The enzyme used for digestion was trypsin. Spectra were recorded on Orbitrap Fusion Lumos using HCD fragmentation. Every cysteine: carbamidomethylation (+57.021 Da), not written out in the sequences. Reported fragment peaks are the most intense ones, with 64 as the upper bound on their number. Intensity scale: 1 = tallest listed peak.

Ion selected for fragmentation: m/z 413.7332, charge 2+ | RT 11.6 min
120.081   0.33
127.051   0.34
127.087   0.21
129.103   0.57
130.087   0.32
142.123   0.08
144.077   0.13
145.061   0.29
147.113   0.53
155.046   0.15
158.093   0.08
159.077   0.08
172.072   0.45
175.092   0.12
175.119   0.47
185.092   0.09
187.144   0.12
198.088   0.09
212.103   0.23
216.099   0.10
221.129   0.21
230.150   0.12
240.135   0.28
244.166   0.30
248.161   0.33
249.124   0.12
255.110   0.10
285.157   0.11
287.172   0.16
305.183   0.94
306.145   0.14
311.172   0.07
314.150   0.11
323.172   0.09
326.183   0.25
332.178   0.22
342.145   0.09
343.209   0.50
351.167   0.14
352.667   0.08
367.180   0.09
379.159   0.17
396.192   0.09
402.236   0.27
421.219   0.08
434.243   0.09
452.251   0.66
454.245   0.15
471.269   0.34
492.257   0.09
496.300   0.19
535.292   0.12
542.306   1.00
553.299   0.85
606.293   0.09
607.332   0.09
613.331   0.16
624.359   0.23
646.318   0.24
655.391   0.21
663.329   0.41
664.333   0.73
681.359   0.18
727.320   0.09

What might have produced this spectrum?
1. GNIAQPAR (prob. 0.90)

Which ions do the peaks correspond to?
| m/z | ion |
|---|---|
| 542.306 | y5 |
| 343.209 | y3 |
| 175.119 | y1 |
| 172.072 | b2 |
| 471.269 | y4 |
| 326.183 | y3-NH3 |
| 655.391 | y6 |
| 155.046 | b2-NH3 |
| 454.245 | y4-NH3 |
| 144.077 | a2 |
| 285.157 | b3 |
| 158.093 | y1-NH3 |
Likely also present: GSQTFGTK [z=2] - b2 145.061, y1 147.113, y2 248.161, y3 305.183, y4 452.251, y5 553.299, y6 681.359